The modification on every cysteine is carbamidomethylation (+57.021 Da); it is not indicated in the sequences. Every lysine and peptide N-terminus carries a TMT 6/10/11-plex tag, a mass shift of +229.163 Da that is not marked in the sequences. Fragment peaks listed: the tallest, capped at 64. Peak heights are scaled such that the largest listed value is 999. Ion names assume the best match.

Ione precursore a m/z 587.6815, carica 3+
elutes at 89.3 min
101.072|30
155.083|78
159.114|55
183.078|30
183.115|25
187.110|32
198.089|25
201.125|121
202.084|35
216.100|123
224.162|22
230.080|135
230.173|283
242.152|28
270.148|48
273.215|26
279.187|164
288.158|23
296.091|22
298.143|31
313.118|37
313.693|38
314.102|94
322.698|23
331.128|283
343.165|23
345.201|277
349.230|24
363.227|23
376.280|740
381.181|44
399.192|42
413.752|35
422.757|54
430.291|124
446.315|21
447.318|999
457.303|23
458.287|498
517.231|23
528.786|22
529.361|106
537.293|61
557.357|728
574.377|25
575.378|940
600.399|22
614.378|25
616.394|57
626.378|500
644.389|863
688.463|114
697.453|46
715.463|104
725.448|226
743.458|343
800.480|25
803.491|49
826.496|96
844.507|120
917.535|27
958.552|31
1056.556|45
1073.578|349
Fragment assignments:
y1	376.280
y2	447.318
y2(2+)	224.162
y3	575.378
y4	688.463
y5	803.491
y6	917.535
b1	345.201
b2	458.287
b3	557.357
b4	644.389
b5	743.458
b6	844.507
b7	958.552
b8	1073.578
b4-H2O	626.378
b5-H2O	725.448
b6-H2O	826.496
b8-NH3	1056.556
a2	430.291
a3	529.361
a4	616.394
a5	715.463
int. VS-CO	159.114
int. VT-H2O	183.115
int. VS	187.110
int. TN-H2O	198.089
int. VT	201.125
int. ND-CO	202.084
int. TN	216.100
int. ND	230.080
int. IQ	242.152
int. SVT-H2O	270.148
int. SVT	288.158
int. TND-H2O	313.118
int. TND	331.128
int. NDI	343.165
immonium Q	101.072
intact tag	230.173
Best match: DLVSVTNDIQAK
Conf.: secure, 99%
Mods: only the fixed ones
Theoretical neutral mass: 1760.0086 Da
Error: +8.0 ppm
Matched intensity: 89%
Backbone bonds with an ion: 11 of 11
Residues the ladder does not order: none

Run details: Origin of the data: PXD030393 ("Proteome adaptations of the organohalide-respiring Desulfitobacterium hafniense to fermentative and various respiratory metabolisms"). The biological source of the sample is Desulfitobacterium hafniense DCB-2. The sample: strain: DCB-2; material: cells; extract: OFF-Gel peptide fraction; fraction: 01. Proteins were subjected to digestion with trypsin. MS2 spectra: HCD, acquired on Orbitrap Fusion Lumos.